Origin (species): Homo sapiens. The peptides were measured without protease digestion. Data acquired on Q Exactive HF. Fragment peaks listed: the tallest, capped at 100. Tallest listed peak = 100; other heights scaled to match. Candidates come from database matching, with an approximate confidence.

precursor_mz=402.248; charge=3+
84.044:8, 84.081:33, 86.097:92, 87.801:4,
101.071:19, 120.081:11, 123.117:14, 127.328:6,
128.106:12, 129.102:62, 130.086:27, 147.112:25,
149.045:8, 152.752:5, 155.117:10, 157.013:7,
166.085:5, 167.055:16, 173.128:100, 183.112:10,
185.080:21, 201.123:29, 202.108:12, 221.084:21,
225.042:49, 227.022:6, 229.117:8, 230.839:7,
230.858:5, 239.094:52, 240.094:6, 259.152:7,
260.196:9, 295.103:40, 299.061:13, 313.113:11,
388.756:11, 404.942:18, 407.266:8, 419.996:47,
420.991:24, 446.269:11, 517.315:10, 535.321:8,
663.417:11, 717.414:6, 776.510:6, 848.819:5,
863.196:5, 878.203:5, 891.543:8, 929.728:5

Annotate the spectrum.
y1 +K = 147.112; y2 +L = 260.196; y3 +F = 407.266; y4 +Q = 535.321; y5 +K = 663.417; y6 +L = 776.510; y6 2+ = 388.756; y7 +D = 891.543; y7 2+ = 446.269; b2 +TV = 201.123; y1-H2O = 129.102; y1-NH3 = 130.086; y4-H2O = 517.315; b2-H2O = 183.112; a2 = 173.128; immonium Q-NH3 = 84.044; immonium K-NH3 = 84.081; immonium L/I = 86.097; immonium Q = 101.071; immonium F = 120.081

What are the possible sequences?
TVLDLKQFLK (firm)

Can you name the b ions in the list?
b2.